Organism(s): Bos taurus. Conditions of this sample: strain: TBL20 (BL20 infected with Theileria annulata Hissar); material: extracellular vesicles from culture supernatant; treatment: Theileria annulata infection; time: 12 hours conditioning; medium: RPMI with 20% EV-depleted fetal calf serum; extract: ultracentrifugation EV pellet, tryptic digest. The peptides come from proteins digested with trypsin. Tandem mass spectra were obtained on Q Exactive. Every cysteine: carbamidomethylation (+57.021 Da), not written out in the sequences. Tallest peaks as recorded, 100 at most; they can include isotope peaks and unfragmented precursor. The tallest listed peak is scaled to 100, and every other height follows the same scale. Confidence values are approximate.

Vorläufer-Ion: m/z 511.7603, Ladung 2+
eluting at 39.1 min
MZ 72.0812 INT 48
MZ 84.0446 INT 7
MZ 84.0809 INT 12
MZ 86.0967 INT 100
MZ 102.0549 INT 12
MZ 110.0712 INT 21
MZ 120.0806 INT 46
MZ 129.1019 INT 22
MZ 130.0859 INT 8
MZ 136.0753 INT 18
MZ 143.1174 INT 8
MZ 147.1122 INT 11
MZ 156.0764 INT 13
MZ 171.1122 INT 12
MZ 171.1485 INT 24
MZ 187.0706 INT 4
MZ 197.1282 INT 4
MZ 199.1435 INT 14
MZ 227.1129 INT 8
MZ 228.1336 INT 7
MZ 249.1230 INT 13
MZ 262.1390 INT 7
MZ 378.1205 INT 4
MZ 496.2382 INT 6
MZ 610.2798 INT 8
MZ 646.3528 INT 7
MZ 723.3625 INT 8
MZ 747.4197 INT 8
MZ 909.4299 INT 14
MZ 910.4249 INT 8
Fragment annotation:
- y1 +K, 147.11
- y2 +D, 262.14
- y4 +SF, 496.24
- y5 +N, 610.28
- y6 +I, 723.36
- y8 +GE, 909.43
- b2 +LG, 171.11
- y1-H2O, 129.10
- y1-NH3, 130.09
- a2, 143.12
- int. GE, 187.07
- int. IN, 228.13
- imm(E-H2O), 84.04
- imm(K-NH3), 84.08
- imm(L/I), 86.10
- imm(E), 102.05
- imm(F), 120.08
Ranking:
- LGEINSFDK	99%
Molecular formula: C45H71N11O16; Theoretical neutral mass: 1021.5080 Da; Precursor mass error: -1.9 ppm; Intensity explained: 61%; Backbone bonds with an ion: 7 of 8; Protein match: Thymosin beta-10 (TMSB10, P21752); Location: 7-15; Species: Bos taurus